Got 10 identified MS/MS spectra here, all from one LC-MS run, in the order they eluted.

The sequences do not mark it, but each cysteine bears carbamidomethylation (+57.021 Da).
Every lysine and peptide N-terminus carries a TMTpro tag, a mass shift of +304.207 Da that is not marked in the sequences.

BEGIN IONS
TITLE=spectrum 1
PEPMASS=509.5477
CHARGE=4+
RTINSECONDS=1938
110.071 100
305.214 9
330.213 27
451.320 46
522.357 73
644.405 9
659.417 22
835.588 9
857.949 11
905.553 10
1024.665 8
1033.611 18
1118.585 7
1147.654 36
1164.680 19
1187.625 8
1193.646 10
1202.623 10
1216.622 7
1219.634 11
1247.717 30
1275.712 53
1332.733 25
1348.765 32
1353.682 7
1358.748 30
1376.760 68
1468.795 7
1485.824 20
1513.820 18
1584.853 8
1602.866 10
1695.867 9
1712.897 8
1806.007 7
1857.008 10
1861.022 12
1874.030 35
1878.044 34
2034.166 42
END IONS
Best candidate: LSRPFQNQTHAK
P(correct): 99%
Calculated monoisotopic mass: 2034.1620 Da
Bonds covered: 7 of 11
Labelled peaks: Imm-H at 110.071 | y2 at 522.357 | b9 at 1376.760 | b8 at 1275.712 | y1 at 451.320 | b7 at 1147.654 | a9 at 1348.765 | a8 at 1247.717 | b9-H2O at 1358.748 | y3^2+ at 330.213 | y3 at 659.417 | a10 at 1485.824 | b6 at 1033.611 | b10 at 1513.820 | b5 at 905.553 | b3-NH3 at 644.405 | tag ion at 305.214 | b11 at 1584.853

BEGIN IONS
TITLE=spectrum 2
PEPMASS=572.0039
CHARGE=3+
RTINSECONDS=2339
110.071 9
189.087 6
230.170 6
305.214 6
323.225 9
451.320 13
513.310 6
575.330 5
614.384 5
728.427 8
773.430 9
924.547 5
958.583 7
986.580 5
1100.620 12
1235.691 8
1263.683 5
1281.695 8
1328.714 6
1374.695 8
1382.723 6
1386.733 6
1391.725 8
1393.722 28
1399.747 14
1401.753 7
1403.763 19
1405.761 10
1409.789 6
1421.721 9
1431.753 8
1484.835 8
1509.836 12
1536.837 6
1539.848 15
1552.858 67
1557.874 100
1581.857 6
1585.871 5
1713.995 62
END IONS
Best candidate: MRPTPVNYK
P(correct): 90%
Calculated monoisotopic mass: 1712.9893 Da
Bonds covered: 4 of 8
Species: Rattus norvegicus
Labelled peaks: prec at 1713.995 | y1 at 451.320 | b7 at 1100.620 | b4-NH3 at 773.430 | y3 at 728.427 | a8 at 1235.691 | a6 at 958.583 | tag ion at 305.214 | b2-NH3 at 575.330 | b8 at 1263.683 | y5 at 924.547 | y2 at 614.384 | b6 at 986.580

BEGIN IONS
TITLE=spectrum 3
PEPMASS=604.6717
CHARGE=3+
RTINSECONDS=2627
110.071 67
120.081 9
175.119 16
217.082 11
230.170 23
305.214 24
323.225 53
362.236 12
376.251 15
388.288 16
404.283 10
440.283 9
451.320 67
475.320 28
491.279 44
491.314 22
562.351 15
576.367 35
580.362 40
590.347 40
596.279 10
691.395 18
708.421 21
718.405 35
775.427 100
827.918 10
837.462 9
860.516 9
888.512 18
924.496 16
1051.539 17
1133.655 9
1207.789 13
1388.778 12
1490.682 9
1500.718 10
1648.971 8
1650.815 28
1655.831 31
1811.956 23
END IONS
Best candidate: GEVQGLSEQEK
P(correct): 99%
Calculated monoisotopic mass: 1810.9922 Da
Bonds covered: 10 of 10
Species: Rattus norvegicus
Labelled peaks: b5 at 775.427 | y1 at 451.320 | b2 at 491.279 | y2 at 580.362 | b3 at 590.347 | b4 at 718.405 | tag ion at 305.214 | y3 at 708.421 | b6 at 888.512 | y3-NH3 at 691.395 | y5 at 924.496 | a3 at 562.351 | b1 at 362.236 | int SE at 217.082 | a6 at 860.516 | y4 at 837.462

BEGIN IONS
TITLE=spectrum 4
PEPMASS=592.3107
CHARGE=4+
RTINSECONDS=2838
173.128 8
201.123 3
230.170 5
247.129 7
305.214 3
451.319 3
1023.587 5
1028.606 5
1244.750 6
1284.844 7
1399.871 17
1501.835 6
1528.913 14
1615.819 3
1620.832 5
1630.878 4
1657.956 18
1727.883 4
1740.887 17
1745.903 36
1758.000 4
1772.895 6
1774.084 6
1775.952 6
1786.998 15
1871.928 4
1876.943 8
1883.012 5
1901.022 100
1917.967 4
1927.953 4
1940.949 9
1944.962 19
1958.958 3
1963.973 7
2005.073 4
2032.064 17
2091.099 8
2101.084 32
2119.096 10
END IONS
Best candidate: DKKDEEEDMSLD
P(correct): 99%
Calculated monoisotopic mass: 2365.2141 Da
Bonds covered: 6 of 11
Species: Rattus norvegicus
Labelled peaks: b6 at 1657.956 | b4 at 1399.871 | b7 at 1786.998 | b5 at 1528.913 | y2 at 247.129 | b3 at 1284.844 | tag ion at 305.214

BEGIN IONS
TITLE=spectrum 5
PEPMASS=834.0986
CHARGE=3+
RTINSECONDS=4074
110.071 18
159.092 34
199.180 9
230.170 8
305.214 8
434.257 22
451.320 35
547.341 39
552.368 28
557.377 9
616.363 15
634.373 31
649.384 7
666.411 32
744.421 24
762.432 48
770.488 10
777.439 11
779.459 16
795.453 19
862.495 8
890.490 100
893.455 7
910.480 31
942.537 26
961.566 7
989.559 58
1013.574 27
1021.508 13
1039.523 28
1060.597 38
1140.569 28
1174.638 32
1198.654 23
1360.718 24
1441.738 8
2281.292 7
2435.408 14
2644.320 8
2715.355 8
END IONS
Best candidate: EISQQVANWTEDENTK
P(correct): 99%
Calculated monoisotopic mass: 2499.2738 Da
Bonds covered: 15 of 15
Species: Rattus norvegicus
Labelled peaks: b5 at 890.490 | b6 at 989.559 | b4 at 762.432 | b2 at 547.341 | b7 at 1060.597 | y1 at 451.320 | Imm-W at 159.092 | b8 at 1174.638 | y3 at 666.411 | b3 at 634.373 | y5 at 910.480 | y2 at 552.368 | y6 at 1039.523 | y7 at 1140.569 | b4-H2O at 744.421 | b9 at 1360.718 | b1 at 434.257 | y4 at 795.453 | b3-H2O at 616.363 | y6-H2O at 1021.508 | y4-H2O at 777.439 | tag ion at 305.214 | a5 at 862.495 | y5-NH3 at 893.455 | y3-NH3 at 649.384 | a6 at 961.566

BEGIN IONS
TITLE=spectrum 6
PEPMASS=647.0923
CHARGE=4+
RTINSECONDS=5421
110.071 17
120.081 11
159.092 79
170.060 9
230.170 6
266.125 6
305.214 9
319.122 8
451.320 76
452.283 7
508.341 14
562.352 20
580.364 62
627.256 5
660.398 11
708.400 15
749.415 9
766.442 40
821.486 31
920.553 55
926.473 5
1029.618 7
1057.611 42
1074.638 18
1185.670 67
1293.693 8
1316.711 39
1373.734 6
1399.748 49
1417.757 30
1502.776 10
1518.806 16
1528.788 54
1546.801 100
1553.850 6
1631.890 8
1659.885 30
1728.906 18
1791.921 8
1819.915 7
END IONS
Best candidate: FQQLVHQMTELCWEK
P(correct): 99%
Calculated monoisotopic mass: 2584.3427 Da
Bonds covered: 13 of 14
Species: Rattus norvegicus
Labelled peaks: b10 at 1546.801 | Imm-W at 159.092 | y1 at 451.320 | b7 at 1185.670 | y2 at 580.364 | b5 at 920.553 | b10-H2O at 1528.788 | b9-H2O at 1399.748 | b6 at 1057.611 | y3 at 766.442 | b8 at 1316.711 | b4 at 821.486 | b11 at 1659.885 | b9 at 1417.757 | y2-H2O at 562.352 | Imm-H at 110.071 | a10 at 1518.806 | b3 at 708.400 | Imm-F at 120.081 | y3-NH3 at 749.415 | tag ion at 305.214 | a12 at 1791.921 | a11 at 1631.890 | b12 at 1819.915 | a6 at 1029.618 | b1 at 452.283 | int HQ at 266.125 | y4 at 926.473

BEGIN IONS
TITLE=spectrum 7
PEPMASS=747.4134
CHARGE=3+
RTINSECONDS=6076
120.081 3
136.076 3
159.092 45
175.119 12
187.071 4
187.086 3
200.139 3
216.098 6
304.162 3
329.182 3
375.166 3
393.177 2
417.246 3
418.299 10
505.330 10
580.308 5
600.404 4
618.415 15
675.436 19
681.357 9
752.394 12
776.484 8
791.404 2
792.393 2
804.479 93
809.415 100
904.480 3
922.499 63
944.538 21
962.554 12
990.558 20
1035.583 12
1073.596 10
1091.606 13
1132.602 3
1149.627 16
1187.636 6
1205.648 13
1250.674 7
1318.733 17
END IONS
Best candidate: LSLGEWTNLIGATYIER
P(correct): 99%
Calculated monoisotopic mass: 2239.2173 Da
Bonds covered: 16 of 16
Species: Rattus norvegicus
Labelled peaks: y7 at 809.415 | b5 at 804.479 | y8 at 922.499 | Imm-W at 159.092 | b6 at 990.558 | b4 at 675.436 | b9 at 1318.733 | y10 at 1149.627 | b3 at 618.415 | b8 at 1205.648 | b7 at 1091.606 | y9 at 1035.583 | y6 at 752.394 | y1 at 175.119 | b7-H2O at 1073.596 | b2 at 505.330 | b1 at 418.299 | y5 at 681.357 | a5 at 776.484 | y11 at 1250.674 | int TN at 216.098 | b8-H2O at 1187.636 | y4 at 580.308 | int GE at 187.071 | b3-H2O at 600.404 | Imm-Y at 136.076 | y8-H2O at 904.480 | y10-NH3 at 1132.602 | y3 at 417.246 | int TNL at 329.182 | y2 at 304.162 | y7-H2O at 791.404 | y7-NH3 at 792.393 | int GATY at 393.177

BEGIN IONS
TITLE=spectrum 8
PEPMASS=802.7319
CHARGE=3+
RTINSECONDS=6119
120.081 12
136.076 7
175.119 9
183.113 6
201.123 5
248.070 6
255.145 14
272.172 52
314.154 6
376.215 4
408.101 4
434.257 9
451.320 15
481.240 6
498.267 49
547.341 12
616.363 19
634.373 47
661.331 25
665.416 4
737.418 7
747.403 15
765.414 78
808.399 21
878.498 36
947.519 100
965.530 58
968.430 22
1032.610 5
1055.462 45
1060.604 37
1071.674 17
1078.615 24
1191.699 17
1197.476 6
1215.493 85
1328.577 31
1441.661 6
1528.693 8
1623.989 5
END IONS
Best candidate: ELSMLSLICSCFYPEPR
P(correct): 99%
Calculated monoisotopic mass: 2405.1754 Da
Bonds covered: 15 of 16
Species: Rattus norvegicus
Labelled peaks: b6-H2O at 947.519 | y9 at 1215.493 | b4 at 765.414 | b6 at 965.530 | y2 at 272.172 | y4 at 498.267 | b3 at 634.373 | y8 at 1055.462 | b7-H2O at 1060.604 | b5 at 878.498 | y10 at 1328.577 | y5 at 661.331 | b7 at 1078.615 | y7 at 968.430 | y6 at 808.399 | b3-H2O at 616.363 | b8 at 1191.699 | b4-H2O at 747.403 | y2-NH3 at 255.145 | b2 at 547.341 | Imm-F at 120.081 | b1 at 434.257 | y1 at 175.119 | y12 at 1528.693 | a4 at 737.418 | Imm-Y at 136.076 | y9-H2O at 1197.476 | int LS-H2O at 183.113 | y11 at 1441.661 | y4-NH3 at 481.240 | int CS at 248.070 | int LS at 201.123 | int CSC at 408.101

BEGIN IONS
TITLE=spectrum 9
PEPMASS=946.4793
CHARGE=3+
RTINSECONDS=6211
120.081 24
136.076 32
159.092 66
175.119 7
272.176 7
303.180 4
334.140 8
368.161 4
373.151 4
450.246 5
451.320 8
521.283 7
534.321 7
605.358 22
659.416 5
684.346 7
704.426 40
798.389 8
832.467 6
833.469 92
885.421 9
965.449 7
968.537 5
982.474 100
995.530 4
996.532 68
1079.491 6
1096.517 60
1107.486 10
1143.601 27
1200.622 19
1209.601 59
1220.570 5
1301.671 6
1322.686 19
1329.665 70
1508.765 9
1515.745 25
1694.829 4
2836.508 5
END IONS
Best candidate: TQAVEYFGEWILNPSNYAFQR
P(correct): 99%
Calculated monoisotopic mass: 2836.4145 Da
Bonds covered: 19 of 20
Species: Rattus norvegicus
Labelled peaks: y8 at 982.474 | b5 at 833.469 | b9 at 1329.665 | b6 at 996.532 | Imm-W at 159.092 | y9 at 1096.517 | y10 at 1209.601 | b4 at 704.426 | Imm-Y at 136.076 | b7 at 1143.601 | b10 at 1515.745 | Imm-F at 120.081 | b3 at 605.358 | b8 at 1200.622 | y11 at 1322.686 | y7 at 885.421 | y12 at 1508.765 | y6 at 798.389 | int FGE at 334.140 | b2 at 534.321 | y1 at 175.119 | y4 at 521.283 | y8-NH3 at 965.449 | y5 at 684.346 | a9 at 1301.671 | y9-NH3 at 1079.491 | a6 at 968.537 | y3 at 450.246 | y14 at 1694.829 | int YFG at 368.161 | int GEW at 373.151 | y2 at 303.180

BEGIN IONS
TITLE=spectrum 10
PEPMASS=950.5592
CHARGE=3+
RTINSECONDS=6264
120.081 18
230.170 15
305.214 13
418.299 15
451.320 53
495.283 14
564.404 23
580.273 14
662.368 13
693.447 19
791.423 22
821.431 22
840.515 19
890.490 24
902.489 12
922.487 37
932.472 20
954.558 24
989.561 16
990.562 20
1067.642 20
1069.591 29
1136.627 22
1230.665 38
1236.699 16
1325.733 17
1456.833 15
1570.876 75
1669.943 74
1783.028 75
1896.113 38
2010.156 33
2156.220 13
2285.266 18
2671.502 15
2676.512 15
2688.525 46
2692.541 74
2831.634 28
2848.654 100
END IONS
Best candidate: VEETRPVDIINVLLNFEIK
P(correct): 99%
Calculated monoisotopic mass: 2848.6559 Da
Bonds covered: 11 of 18
Species: Rattus norvegicus
Labelled peaks: b13 at 1783.028 | b11 at 1570.876 | b12 at 1669.943 | y1 at 451.320 | b8 at 1230.665 | b14 at 1896.113 | b15 at 2010.156 | y5 at 954.558 | y2 at 564.404 | y6 at 1067.642 | y4 at 840.515 | y3 at 693.447 | Imm-F at 120.081 | b9-H2O at 1325.733 | b10 at 1456.833 | tag ion at 305.214 | b3 at 662.368 | b5-NH3 at 902.489

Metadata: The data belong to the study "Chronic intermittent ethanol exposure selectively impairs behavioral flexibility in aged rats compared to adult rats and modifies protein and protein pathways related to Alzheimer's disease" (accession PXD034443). Derived from Rattus norvegicus. Digestion: trypsin. The peptides were measured on Q Exactive HF.